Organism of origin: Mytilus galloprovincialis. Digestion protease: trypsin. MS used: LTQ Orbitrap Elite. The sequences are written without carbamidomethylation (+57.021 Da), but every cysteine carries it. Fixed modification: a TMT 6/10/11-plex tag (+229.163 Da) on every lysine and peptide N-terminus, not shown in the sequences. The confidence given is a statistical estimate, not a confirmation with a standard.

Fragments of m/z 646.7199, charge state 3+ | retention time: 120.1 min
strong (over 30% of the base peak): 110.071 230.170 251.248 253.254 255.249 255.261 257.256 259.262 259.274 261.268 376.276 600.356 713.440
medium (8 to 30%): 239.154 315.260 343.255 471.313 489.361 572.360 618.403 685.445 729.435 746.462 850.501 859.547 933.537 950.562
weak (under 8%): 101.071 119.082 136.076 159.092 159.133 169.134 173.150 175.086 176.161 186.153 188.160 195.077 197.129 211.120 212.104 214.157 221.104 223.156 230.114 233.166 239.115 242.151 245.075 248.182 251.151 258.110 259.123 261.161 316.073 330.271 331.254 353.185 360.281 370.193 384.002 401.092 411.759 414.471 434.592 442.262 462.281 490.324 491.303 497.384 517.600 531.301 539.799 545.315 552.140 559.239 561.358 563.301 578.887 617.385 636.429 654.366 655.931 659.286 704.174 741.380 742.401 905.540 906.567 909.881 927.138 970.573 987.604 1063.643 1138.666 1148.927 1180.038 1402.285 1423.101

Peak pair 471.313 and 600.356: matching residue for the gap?
Taking the difference yields 129.043, in agreement with glutamate (E), residue mass 129.043.

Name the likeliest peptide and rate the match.
LQELHTQLQELK
Certainty: 99%

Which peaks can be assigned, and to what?
376.276	y1
489.361	y2
618.403	y3
746.462	y4
859.547	y5
987.604	y6
343.255	b1
471.313	b2
600.356	b3
713.440	b4
850.501	b5
729.435	y4-17
970.573	y6-17
933.537	b6-18
531.301	b7-18^2+
315.260	a1
572.360	a3
685.445	a4
211.120	internal HT-28
212.104	internal TQ-18
214.157	internal QL-28
221.104	internal HT-18
223.156	internal LH-28
230.114	internal TQ
239.115	internal HT
242.151	internal QL
251.151	internal LH
258.110	internal QE
101.071	immonium Q
110.071	immonium H
230.170	whole tag

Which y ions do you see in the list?
y1, y2, y3, y4, y5 and y6.

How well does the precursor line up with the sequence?
Taking 646.7190 as the calculated m/z, the error equals +1.4 ppm.

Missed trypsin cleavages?
None present.

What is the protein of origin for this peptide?
Spectrin beta (MGAL_10B013997, A0A8B6ERW8), residues 1213 to 1224.